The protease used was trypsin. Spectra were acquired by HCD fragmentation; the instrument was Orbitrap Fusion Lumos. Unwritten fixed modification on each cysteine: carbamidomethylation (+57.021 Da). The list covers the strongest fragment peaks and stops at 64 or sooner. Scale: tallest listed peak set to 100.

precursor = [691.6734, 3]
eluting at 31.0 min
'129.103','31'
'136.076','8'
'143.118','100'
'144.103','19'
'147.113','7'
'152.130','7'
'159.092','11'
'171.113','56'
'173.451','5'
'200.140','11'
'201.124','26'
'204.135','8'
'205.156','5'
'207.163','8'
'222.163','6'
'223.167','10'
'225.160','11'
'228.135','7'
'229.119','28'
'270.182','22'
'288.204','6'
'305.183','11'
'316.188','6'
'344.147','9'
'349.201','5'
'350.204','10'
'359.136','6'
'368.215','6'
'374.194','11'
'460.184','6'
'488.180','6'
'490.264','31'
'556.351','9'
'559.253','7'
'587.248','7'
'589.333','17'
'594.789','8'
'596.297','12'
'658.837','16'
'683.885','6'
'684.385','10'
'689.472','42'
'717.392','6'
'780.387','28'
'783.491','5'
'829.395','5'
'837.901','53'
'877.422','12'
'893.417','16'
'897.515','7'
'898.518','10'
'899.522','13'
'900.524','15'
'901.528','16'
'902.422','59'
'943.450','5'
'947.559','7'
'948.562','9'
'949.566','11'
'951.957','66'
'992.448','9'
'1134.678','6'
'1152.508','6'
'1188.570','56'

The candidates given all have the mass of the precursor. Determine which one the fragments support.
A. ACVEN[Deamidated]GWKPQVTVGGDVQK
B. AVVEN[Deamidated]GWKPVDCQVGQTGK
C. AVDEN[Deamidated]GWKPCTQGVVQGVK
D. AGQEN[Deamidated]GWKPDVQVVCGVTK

B, peptide AVVEN[Deamidated]GWKPVDCQVGQTGK. Matched b and y ions per candidate: 2 for A, 17 for B, 3 for C and 1 for D.

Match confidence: very high, 99%
Assignments:
  129.103 y1-H2O
  143.118 a2
  147.113 y1
  159.092 immonium W
  171.113 b2
  200.140 int QV-CO
  201.124 int VE-CO
  204.135 y2
  228.135 int QV
  229.119 int VE
  270.182 b3
  305.183 y3
  344.147 int VEN[Deamidated]
  359.136 int N[Deamidated]GW
  488.180 int EN[Deamidated]GW
  490.264 y5
  589.333 y6
  594.789 y11^2
  658.837 y12^2
  717.392 y7
  780.387 y14^2
  829.395 y15-NH3^2
  837.901 y15^2
  877.422 y8
  893.417 y16-H2O^2
  902.422 y16^2
  943.450 y17-NH3^2
  951.957 y17^2
  992.448 y9
  1188.570 y11